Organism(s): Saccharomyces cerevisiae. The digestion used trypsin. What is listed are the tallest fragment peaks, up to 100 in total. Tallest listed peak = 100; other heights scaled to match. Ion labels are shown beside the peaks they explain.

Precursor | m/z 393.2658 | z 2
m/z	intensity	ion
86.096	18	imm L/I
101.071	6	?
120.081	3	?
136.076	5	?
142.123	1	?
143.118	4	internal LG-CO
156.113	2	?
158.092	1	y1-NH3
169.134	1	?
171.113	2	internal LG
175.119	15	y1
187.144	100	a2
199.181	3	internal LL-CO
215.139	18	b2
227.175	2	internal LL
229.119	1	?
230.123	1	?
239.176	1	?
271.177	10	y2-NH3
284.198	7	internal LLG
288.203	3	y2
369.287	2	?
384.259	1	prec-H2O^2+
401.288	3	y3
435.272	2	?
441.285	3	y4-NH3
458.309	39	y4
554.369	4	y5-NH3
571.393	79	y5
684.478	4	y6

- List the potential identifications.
  TLLGIIR (confidence 99%)